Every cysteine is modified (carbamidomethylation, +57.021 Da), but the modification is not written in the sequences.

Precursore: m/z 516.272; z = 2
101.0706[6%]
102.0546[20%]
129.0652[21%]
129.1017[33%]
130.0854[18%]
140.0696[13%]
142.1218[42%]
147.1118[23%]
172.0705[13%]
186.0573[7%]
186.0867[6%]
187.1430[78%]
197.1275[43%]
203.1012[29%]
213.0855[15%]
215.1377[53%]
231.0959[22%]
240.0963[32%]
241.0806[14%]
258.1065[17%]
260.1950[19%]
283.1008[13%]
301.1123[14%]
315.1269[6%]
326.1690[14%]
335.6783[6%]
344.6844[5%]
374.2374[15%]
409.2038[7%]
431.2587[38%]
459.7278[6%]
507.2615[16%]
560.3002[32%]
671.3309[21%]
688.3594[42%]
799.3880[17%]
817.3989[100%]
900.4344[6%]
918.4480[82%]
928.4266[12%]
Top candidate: ITEQEGNIK
ID confidence: very high
Also possible: -
PTMs: none
Elemental formula: C43H74N12O17
Share of listed intensity explained: 88%
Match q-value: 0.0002
From protein: 40S ribosomal protein S4 (bma-rps-4, A0A1P6C990)
Taxon: Brugia malayi
Observed mass: 1030.529 Da
Order taken from the database: none
Peak labels:
101.0706[6%] [Imm-Q]
102.0546[20%] [Imm-E]
129.0652[21%] [unassigned]
129.1017[33%] [y1-H2O]
130.0854[18%] [y1-NH3]
140.0696[13%] [unassigned]
142.1218[42%] [unassigned]
147.1118[23%] [y1]
172.0705[13%] [internal GN]
186.0573[7%] [unassigned]
186.0867[6%] [unassigned]
187.1430[78%] [a2]
197.1275[43%] [b2-H2O]
203.1012[29%] [internal TE-CO]
213.0855[15%] [internal TE-H2O]
215.1377[53%] [b2]
231.0959[22%] [internal TE]
240.0963[32%] [internal EQ-H2O]
241.0806[14%] [unassigned]
258.1065[17%] [internal EQ]
260.1950[19%] [y2]
283.1008[13%] [internal EGN-H2O]
301.1123[14%] [internal EGN]
315.1269[6%] [internal QEG]
326.1690[14%] [b3-H2O]
335.6783[6%] [y6-H2O++]
344.6844[5%] [y6++]
374.2374[15%] [y3]
409.2038[7%] [y7++]
431.2587[38%] [y4]
459.7278[6%] [y8++]
507.2615[16%] [precursor-H2O++]
560.3002[32%] [y5]
671.3309[21%] [y6-NH3]
688.3594[42%] [y6]
799.3880[17%] [y7-H2O]
817.3989[100%] [y7]
900.4344[6%] [y8-H2O]
918.4480[82%] [y8]
928.4266[12%] [unassigned]

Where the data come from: Sample species: Brugia malayi. The sample: material: whole worms; time: adult female; treatment: PNGase F deglycosylation in 18O water; extract: total tryptic peptides (no enrichment). The enzyme used for digestion was trypsin. Tandem mass spectra were obtained on Q Exactive by means of HCD fragmentation.